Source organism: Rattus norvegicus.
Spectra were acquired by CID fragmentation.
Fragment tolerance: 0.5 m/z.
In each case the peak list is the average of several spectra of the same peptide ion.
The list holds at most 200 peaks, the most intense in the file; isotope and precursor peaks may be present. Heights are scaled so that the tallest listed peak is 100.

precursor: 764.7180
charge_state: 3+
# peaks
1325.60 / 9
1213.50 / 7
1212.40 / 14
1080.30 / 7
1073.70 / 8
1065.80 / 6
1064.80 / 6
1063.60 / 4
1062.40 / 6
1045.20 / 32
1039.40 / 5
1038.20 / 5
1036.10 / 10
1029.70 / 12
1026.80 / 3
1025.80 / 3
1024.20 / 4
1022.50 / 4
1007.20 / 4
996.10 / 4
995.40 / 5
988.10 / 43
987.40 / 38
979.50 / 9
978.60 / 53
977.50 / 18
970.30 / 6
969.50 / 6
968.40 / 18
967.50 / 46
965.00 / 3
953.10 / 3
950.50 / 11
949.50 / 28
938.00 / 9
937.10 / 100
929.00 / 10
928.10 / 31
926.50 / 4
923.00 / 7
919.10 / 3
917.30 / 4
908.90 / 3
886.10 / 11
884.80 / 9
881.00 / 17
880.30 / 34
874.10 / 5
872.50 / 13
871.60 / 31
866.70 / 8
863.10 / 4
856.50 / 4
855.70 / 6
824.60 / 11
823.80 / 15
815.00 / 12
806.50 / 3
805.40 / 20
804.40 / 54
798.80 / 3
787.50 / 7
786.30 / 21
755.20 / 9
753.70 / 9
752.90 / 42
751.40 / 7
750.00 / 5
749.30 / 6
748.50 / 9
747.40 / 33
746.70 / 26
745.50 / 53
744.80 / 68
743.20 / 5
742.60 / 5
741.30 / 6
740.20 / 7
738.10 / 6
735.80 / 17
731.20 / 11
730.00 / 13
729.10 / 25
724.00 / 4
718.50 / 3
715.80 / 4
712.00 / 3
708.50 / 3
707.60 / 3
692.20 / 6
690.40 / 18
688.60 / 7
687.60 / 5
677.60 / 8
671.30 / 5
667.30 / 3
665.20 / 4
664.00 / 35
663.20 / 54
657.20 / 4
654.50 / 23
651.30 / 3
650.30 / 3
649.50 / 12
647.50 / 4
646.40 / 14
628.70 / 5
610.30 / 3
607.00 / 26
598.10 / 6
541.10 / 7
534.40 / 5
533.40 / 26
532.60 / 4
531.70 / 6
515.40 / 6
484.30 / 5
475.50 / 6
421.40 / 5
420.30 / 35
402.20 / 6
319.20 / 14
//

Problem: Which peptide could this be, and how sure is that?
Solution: ISHPESEDLGFLYGTILTDGK (0.99)

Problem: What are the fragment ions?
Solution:
| m/z | ion |
|---|---|
| 319.20 | y3 |
| 402.20 | y4-H2O |
| 420.30 | y4 |
| 421.40 | y4 iso1 |
| 533.40 | b10^2+ or y5 |
| 607.00 | b11^2+ |
| 646.40 | y6 |
| 647.50 | y6 iso1 |
| 654.50 | b12-H2O^2+ |
| 663.20 | b12^2+ |
| 690.40 | y13-H2O^2+ |
| 735.80 | b13-H2O^2+ |
| 744.80 | b13^2+ |
| 747.40 | y7 |
| 748.50 | y7 iso1 |
| 804.40 | y8 |
| 805.40 | y8 iso1 |
| 815.00 | b15-H2O^2+ |
| 823.80 | b15^2+ |
| 871.60 | b16-H2O^2+ |
| 880.30 | b16^2+ |
| 928.10 | b17-H2O^2+ |
| 937.10 | b17^2+ |
| 949.50 | y9-H2O |
| 967.50 | y9 |
| 968.40 | y9 iso1 |
| 987.40 | b18^2+ |
| 1036.10 | b19-H2O^2+ |
| 1045.20 | b19^2+ |
| 1212.40 | b11 |
| 1213.50 | b11 iso1 |
| 1325.60 | b12 |